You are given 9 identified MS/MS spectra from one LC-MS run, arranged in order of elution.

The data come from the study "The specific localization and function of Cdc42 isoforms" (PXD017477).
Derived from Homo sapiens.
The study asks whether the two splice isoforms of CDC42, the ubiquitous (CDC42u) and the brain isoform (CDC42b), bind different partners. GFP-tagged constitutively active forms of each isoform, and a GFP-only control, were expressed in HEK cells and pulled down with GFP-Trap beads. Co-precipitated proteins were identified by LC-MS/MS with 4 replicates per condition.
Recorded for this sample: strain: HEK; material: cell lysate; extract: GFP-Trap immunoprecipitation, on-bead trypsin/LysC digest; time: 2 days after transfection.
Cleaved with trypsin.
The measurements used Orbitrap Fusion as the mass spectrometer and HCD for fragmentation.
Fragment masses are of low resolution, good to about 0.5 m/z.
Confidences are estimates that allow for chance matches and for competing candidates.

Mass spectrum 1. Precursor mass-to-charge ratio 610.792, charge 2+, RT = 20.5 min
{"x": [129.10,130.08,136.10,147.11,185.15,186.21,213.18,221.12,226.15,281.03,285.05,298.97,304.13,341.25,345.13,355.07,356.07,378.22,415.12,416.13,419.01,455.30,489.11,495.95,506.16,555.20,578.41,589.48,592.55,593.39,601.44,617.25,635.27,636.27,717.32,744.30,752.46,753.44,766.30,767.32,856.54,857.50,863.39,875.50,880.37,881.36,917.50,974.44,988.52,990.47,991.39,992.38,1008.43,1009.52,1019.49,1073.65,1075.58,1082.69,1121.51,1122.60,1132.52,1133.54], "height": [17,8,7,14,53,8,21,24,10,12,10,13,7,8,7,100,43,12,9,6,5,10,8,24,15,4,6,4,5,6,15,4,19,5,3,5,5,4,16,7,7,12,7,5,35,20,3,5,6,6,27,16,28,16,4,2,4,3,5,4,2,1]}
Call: VLQNMEQCQK
Assignment confidence: high, 90%
Fragment ions:
129.10 → y1-H2O+
147.11 → y1+
185.15 → a2+
213.18 → b2+
341.25 → b3+
378.22 → y3+
455.30 → b4+
495.95 → y8-H2O++
506.16 → y4+
617.25 → y5-H2O+
635.27 → y5+
636.27 → y5+ isotope
766.30 → y6+
767.32 → y6+ isotope
863.39 → y7-NH3+
880.37 → y7+
881.36 → y7+ isotope
990.47 → y8-H2O+
991.39 → y8-NH3+
992.38 → y8-NH3+ isotope
1008.43 → y8+
1009.52 → y8+ isotope
1121.51 → y9+
1122.60 → y9+ isotope

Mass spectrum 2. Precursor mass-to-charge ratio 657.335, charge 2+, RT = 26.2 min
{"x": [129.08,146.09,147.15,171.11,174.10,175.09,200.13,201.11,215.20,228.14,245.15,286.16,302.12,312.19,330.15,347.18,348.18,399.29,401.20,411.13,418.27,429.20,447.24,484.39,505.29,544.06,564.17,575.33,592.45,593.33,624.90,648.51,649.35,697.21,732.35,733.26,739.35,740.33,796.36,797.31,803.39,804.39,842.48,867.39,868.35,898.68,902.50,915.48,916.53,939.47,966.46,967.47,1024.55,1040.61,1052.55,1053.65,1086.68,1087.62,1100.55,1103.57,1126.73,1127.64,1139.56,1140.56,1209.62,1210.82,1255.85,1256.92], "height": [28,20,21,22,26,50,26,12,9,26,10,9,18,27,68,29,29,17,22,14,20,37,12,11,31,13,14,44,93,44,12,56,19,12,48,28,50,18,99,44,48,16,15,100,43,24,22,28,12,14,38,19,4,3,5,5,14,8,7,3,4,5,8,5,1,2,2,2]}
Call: EIRPQDCPISR
Assignment confidence: high, 90%
Fragment ions:
175.09 → y1+
215.20 → a2+
245.15 → y2-NH3+
399.29 → b3+
575.33 → y5+
648.51 → precursor-H2O++
739.35 → b6+
740.33 → b6+ isotope
842.48 → b7+
915.48 → y8+
916.53 → y8+ isotope
939.47 → b8+
1024.55 → a9+
1052.55 → b9+
1139.56 → b10+
1140.56 → b10+ isotope

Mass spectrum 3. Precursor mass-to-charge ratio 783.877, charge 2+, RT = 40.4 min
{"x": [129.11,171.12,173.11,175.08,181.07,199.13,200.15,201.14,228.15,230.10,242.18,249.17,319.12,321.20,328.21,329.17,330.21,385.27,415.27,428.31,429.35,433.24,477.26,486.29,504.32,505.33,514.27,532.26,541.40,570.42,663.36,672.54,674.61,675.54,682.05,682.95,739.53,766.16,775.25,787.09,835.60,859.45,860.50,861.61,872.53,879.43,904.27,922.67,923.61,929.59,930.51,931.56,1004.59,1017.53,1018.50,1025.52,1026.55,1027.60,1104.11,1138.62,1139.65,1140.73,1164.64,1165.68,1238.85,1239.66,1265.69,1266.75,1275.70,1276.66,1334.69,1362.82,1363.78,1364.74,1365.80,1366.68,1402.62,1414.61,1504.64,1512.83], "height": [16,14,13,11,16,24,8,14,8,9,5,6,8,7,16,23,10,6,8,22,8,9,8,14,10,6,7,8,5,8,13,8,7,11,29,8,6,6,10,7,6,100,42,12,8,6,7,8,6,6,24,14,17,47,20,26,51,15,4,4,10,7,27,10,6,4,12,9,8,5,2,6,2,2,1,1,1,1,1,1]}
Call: TCPTFSAPVGESATAK
Assignment confidence: high, 90%
Fragment ions:
129.11 → y1-H2O+
201.14 → y2-NH3+
319.12 → y3+
385.27 → b4-H2O+
477.26 → y5+
532.26 → b5-H2O+
663.36 → y7+
682.05 → y14++
859.45 → y9+
860.50 → y9+ isotope
930.51 → y10+
931.56 → y10+ isotope
1017.53 → y11+
1018.50 → y11+ isotope
1164.64 → y12+
1165.68 → y12+ isotope
1265.69 → y13+
1266.75 → y13+ isotope
1362.82 → y14+
1363.78 → y14+ isotope
1402.62 → b15-H2O+

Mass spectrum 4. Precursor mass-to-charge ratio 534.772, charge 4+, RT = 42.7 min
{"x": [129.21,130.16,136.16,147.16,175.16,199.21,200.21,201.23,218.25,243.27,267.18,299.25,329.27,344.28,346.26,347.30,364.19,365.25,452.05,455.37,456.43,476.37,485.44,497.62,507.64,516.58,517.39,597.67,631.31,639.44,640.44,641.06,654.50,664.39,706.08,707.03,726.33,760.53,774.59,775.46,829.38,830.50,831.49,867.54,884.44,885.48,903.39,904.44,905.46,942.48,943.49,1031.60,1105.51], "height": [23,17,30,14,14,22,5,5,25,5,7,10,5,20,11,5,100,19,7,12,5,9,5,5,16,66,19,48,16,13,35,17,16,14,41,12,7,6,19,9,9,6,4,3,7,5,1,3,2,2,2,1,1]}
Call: RRQNIAYEYLCHLEEAK
Assignment confidence: high, 90%
Fragment ions:
129.21 → a1+ or y1-H2O+
136.16 → immonium Y
147.16 → y1+
201.23 → y2-NH3+
218.25 → y2+
329.27 → y3-H2O+
452.05 → b7++
476.37 → y4+
507.64 → b8-H2O++ or b8-NH3++
516.58 → b8++
597.67 → b9++ or b14+++
640.44 → b15+++ or a5+
654.50 → b10++
664.39 → b16+++
706.08 → b11++
726.33 → y6+
774.59 → b12++
829.38 → y7+
884.44 → b7-H2O+
942.48 → y8+
1031.60 → b8+
1105.51 → y9+

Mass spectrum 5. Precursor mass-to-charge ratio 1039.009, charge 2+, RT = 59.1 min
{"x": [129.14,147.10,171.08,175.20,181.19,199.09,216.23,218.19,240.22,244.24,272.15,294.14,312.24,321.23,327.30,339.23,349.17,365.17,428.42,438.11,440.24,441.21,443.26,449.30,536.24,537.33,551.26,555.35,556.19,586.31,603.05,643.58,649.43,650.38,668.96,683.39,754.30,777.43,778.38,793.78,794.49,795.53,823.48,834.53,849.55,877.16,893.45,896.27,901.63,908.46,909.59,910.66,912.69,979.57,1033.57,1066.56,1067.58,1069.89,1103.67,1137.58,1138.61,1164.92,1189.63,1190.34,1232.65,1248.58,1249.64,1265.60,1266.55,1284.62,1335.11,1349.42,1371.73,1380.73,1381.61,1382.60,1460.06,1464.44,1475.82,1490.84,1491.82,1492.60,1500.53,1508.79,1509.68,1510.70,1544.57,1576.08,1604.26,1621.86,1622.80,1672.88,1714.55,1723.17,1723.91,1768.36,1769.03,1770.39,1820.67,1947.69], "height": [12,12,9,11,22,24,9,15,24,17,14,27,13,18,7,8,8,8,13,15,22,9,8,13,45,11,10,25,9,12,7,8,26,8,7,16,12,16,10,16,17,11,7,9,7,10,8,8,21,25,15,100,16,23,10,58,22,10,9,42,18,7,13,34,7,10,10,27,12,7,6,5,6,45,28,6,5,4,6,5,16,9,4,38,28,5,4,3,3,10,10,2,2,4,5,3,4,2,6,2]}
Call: ASVPTIQDQASAMQLSQCAK
Assignment confidence: high, 90%
Fragment ions:
129.14 → y1-H2O+
147.10 → y1+
218.19 → y2+
240.22 → b3-H2O+
321.23 → y3+
327.30 → a4+
449.30 → y4+
536.24 → y5+
537.33 → y5+ isotope
649.43 → y6+
650.38 → y6+ isotope
777.43 → y7+
778.38 → y7+ isotope
794.49 → b8-H2O+
901.63 → y17-H2O++
908.46 → y8+
909.59 → y8+ isotope
910.66 → y17++
979.57 → y9+
1066.56 → y10+
1067.58 → y10+ isotope
1137.58 → y11+
1138.61 → y11+ isotope
1248.58 → y12-NH3+
1265.60 → y12+
1266.55 → y12+ isotope
1380.73 → y13+
1381.61 → y13+ isotope
1490.84 → y14-H2O+
1508.79 → y14+
1509.68 → y14+ isotope
1621.86 → y15+
1622.80 → y15+ isotope

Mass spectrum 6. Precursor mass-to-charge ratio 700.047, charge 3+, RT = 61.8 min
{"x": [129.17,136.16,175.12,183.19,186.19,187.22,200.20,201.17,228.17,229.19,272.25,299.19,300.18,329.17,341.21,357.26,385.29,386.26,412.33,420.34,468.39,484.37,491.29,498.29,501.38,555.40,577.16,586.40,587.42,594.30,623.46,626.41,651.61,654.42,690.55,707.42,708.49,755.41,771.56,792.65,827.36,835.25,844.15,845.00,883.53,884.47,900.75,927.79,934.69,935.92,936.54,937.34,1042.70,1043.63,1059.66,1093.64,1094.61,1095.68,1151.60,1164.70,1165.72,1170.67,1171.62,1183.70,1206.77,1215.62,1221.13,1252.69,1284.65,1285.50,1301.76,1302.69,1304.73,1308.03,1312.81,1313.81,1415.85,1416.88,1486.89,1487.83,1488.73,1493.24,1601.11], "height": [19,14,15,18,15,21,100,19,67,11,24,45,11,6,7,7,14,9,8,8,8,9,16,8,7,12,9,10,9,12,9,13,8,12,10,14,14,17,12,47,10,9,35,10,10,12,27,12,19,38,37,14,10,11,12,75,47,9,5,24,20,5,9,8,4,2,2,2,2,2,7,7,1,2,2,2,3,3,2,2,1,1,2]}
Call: NLALCPANHAPLQEAAVIPR
Assignment confidence: high, 90%
Fragment ions:
175.12 → y1+
200.20 → a2+
228.17 → b2+
272.25 → y2+
299.19 → b3+
385.29 → y3+
412.33 → b4+
484.37 → y4+
498.29 → b5-NH3+
555.40 → y5+
594.30 → b6-H2O+
626.41 → y6+
651.61 → y12++
755.41 → y7+
792.65 → y15++
844.15 → y16++
883.53 → y8+
900.75 → y17++
935.92 → y18++
1093.64 → y10+
1094.61 → y10+ isotope
1164.70 → y11+
1165.72 → y11+ isotope
1215.62 → b12+
1284.65 → y12-NH3+
1285.50 → y12-NH3+ isotope
1301.76 → y12+
1415.85 → y13+
1486.89 → y14+
1487.83 → y14+ isotope

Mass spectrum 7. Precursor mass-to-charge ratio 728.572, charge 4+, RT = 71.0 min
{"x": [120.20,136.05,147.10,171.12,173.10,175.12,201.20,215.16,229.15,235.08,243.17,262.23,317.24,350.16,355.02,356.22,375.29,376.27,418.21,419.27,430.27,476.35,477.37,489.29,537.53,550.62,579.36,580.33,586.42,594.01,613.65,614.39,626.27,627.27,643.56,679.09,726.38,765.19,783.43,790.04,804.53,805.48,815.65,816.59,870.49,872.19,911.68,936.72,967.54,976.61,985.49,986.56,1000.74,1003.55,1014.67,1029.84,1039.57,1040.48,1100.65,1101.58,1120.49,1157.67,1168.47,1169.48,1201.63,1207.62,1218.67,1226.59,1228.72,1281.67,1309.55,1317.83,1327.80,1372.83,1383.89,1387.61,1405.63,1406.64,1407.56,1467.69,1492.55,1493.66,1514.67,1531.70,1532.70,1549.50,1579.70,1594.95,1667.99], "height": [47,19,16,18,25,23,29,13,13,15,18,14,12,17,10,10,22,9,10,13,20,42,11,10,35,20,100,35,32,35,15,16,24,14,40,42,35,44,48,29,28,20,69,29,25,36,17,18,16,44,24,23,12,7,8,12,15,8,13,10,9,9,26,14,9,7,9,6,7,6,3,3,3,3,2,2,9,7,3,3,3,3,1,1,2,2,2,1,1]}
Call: LSFDSSPTSSTDGHSSYGLDSGFCTISR
Assignment confidence: high, 90%
Fragment ions:
120.20 → immonium F
136.05 → immonium Y
173.10 → a2+
175.12 → y1+
201.20 → b2+
262.23 → y2+
375.29 → y3+
418.21 → b8++
476.35 → y4+
477.37 → y4+ isotope
579.36 → y5+
580.33 → y5+ isotope
726.38 → y6+
783.43 → y7+
815.65 → y15++
870.49 → y8+
967.54 → y9-H2O+
985.49 → y9+
1207.62 → b12-H2O+
1218.67 → b24++
1387.61 → y13-H2O+
1405.63 → y13+
1406.64 → y13+ isotope

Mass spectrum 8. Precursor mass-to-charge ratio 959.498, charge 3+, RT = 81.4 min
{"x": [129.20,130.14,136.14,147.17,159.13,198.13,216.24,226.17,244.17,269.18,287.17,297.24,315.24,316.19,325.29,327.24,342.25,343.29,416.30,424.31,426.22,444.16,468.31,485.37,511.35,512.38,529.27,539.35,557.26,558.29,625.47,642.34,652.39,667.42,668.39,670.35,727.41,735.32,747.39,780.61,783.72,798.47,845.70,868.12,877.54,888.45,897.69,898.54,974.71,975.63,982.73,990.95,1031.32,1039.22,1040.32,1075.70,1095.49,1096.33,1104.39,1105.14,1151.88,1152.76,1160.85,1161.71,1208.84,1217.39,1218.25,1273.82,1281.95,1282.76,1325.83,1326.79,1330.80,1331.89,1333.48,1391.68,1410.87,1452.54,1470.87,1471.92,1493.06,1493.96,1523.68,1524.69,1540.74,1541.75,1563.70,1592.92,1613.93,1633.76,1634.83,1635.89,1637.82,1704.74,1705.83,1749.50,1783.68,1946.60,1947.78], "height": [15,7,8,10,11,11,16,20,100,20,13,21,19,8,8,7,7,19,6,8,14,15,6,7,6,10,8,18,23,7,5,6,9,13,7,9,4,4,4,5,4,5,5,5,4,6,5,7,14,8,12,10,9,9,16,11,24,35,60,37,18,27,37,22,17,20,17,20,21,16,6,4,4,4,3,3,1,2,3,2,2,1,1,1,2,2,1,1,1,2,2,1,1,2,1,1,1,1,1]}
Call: AGSVELLGAM[+15.9949]AYCAPKQLSSCLPNIVPK
Assignment confidence: high, 90%
Fragment ions:
129.20 → b2+ or y1-H2O+
136.14 → immonium Y
147.17 → y1+
198.13 → b3-H2O+
216.24 → b3+
226.17 → y2-H2O+
244.17 → y2+
287.17 → a4+
297.24 → b4-H2O+
315.24 → b4+
325.29 → y3-H2O+
343.29 → y3+
416.30 → a5+
426.22 → b5-H2O+
444.16 → b5+
529.27 → y10++ or a6+
539.35 → b6-H2O+
557.26 → b6+
558.29 → b6+ isotope
652.39 → b7-H2O+
667.42 → y6+
670.35 → b7+
727.41 → b8+
780.61 → y7+
798.47 → b9+
1031.32 → y19-H2O++
1040.32 → y19++ or b21-H2O++
1075.70 → y20++
1104.39 → y21++
1151.88 → y22-H2O++
1152.76 → y11-H2O+
1160.85 → y22++
1217.39 → y23++
1281.95 → y24++

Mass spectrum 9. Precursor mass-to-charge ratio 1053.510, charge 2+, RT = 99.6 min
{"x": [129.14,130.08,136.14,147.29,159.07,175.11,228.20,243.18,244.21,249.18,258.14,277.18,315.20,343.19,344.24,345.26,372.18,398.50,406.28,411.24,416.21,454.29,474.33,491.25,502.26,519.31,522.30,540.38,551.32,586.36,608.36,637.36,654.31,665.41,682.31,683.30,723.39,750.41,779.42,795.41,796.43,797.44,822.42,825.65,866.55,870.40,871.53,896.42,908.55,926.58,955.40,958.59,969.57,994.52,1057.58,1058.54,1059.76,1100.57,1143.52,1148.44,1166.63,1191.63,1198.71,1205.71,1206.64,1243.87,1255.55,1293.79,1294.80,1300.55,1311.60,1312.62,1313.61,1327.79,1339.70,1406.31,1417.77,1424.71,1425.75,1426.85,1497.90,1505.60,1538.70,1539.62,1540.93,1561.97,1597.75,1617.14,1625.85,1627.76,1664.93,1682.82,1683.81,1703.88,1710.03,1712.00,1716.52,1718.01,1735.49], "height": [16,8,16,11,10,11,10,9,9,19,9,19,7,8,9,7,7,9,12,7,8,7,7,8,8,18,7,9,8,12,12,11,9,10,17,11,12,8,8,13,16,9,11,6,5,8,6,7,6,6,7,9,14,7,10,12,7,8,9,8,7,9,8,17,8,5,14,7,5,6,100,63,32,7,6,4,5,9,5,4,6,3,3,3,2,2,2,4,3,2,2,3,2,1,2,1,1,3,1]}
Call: IYFGSNIPNMFVDSSCALK
Assignment confidence: high, 90%
Fragment ions:
129.14 → y1-H2O+
136.14 → immonium Y
147.29 → y1+
243.18 → y2-NH3+
249.18 → a2+
277.18 → b2+
406.28 → b3-H2O+
416.21 → y4-H2O+
540.38 → a5+
608.36 → y6+
654.31 → a6+
665.41 → b6-NH3+
682.31 → b6+
723.39 → y7+
795.41 → b7+
822.42 → y8+
969.57 → y9+
1100.57 → y10+
1311.60 → y12+
1312.62 → y12+ isotope
1424.71 → y13+
1425.75 → y13+ isotope
1538.70 → y14+
1539.62 → y14+ isotope
1625.85 → y15+
1664.93 → y16-H2O+
1682.82 → y16+
1683.81 → y16+ isotope